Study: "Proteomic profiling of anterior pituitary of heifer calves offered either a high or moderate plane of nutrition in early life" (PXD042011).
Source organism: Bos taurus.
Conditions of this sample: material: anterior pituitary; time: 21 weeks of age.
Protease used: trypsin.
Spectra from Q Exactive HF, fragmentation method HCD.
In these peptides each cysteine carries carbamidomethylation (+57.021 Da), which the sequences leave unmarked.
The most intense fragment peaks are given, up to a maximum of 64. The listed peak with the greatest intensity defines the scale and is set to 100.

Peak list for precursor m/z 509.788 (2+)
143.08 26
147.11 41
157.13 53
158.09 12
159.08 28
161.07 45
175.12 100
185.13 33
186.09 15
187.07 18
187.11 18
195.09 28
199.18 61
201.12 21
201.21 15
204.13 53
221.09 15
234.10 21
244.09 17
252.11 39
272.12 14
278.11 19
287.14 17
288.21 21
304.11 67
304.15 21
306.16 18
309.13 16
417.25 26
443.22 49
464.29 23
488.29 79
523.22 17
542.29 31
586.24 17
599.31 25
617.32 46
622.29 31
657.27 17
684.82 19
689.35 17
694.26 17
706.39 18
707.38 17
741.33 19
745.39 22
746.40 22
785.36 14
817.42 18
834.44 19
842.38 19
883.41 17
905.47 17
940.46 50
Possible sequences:
  LAQNQFIGK (very strong, 99%)
Chemical formula: C46H75N13O13
Calculated monoisotopic mass: 1017.5607 Da
Matched intensity: 19%
Bonds covered: 5 of 8
Source protein: Threonine synthase like 1 (THNSL1, A0AAA9T2U9)
Position in protein: 737-745
Protein's organism: Bos taurus
Measured neutral mass: 1017.561 Da
Fragment annotation:
ion	m/z
y1	147.11
a2	157.13
b2	185.13
y2-17	187.11
y2	204.13
y4	464.29
y6-17	689.35
y6	706.39
y7-17	817.42
y7	834.44
Likely interfering peptide: VGGHAAEYGAEALER/3 at m/z 510.58, with y1 175.12, y3 417.25, y4 488.29, y5 617.32, b7 622.29, y7 745.39, b8 785.36, b9 842.38